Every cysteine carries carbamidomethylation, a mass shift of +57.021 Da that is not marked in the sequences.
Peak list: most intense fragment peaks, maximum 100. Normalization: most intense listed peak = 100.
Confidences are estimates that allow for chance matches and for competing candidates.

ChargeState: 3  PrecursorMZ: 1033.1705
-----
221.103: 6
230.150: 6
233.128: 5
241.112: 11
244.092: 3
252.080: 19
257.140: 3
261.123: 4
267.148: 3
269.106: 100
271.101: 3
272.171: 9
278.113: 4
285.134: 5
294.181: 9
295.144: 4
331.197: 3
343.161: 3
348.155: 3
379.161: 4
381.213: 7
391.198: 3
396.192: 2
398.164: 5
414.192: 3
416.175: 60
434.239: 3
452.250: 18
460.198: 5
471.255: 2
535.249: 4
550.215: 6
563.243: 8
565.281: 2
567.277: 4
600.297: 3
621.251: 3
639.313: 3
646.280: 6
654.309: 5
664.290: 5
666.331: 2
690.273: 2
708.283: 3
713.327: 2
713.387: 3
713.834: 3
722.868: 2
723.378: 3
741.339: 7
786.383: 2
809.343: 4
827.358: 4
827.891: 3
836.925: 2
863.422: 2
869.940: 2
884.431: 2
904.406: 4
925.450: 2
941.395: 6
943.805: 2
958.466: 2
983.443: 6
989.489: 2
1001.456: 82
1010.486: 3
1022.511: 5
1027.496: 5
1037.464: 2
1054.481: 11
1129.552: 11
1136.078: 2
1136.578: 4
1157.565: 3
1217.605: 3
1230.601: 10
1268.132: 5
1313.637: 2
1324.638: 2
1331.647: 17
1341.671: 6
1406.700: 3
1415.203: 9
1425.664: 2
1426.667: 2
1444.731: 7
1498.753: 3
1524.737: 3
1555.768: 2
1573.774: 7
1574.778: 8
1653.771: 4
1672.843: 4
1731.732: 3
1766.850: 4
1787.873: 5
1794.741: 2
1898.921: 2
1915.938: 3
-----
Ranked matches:
1. MHFFTYNLKQDVEITTKPYSSDASFK: 99%
PTMs: none; Formula: C142H209N33O43S; Precursor mass error: -0.2 ppm; Share of listed intensity explained: 86%; Bonds covered: 24 of 25; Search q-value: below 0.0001; From protein: Extracellular protein (VSAL_II0252, B6EQM9); Position in protein: 298-323; Organism: Aliivibrio salmonicida; Neutral mass: 3096.490 Da; Order taken from the database: F25-K26
Assignments: y2 +FK (294.181); y3 +S (381.213); y4 +A (452.250); y5 +D (567.277); y6 +S (654.309); y7 +S (741.339); y8 +Y (904.406); y9 +P (1001.456); y10 +K (1129.552); y10^2 (565.281); y11 +T (1230.601); y12 +T (1331.647); y12^2 (666.331); y13 +I (1444.731); y13^2 (722.868); y14 +E (1573.774); y15 +V (1672.843); y15^2 (836.925); y16 +D (1787.873); y17 +Q (1915.938); y17^2 (958.466); y18^2 +K (1022.511); y20^2 +NL (1136.078); y21^2 +Y (1217.605); y22^2 +T (1268.132); y23^2 +F (1341.671); y24^2 +F (1415.203); y24^3 (943.805); y25^3 +H (989.489); b2 +MH (269.106); b3 +F (416.175); b4 +F (563.243); b5 +T (664.290); b6 +Y (827.358); b7 +N (941.395); b8 +L (1054.481); b11 +KQD (1425.664); b12 +V (1524.737); b13 +E (1653.771); b14 +I (1766.850); y4-H2O (434.239); y9-H2O (983.443); y12-H2O (1313.637); y14-H2O (1555.768); y24-NH3^2 (1406.700); b3-H2O (398.164); b5-H2O (646.280); b6-H2O (809.343); b15-H2O^2 (925.450); a2 (241.112); a4 (535.249); prec-NH3^3 (1027.496); TK internal (230.150); PY-CO internal (233.128); QD internal (244.092); HF-CO internal (257.140); PY internal (261.123); FF-CO internal (267.148); YN internal (278.113); HF internal (285.134); FF internal (295.144); TTK internal (331.197); QDV internal (343.161); PYS internal (348.155); TYN internal (379.161); YNL internal (391.198); FFT internal (396.192); KQDV internal (471.255); PYSSD internal (550.215); PYSSDA internal (621.251); y20^2 M+1 (1136.578); b11 M+1 (1426.667); y14 M+1 (1574.778)

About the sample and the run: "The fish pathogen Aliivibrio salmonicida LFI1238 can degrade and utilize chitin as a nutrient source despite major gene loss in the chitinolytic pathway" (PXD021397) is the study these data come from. Biological source: Aliivibrio salmonicida LFI1238. Recorded for this sample: strain: LFI1238; medium: minimal medium with 1% beta-chitin as sole carbon source; time: mid-exponential phase. The sample was digested using trypsin. Measured on Q Exactive (HCD).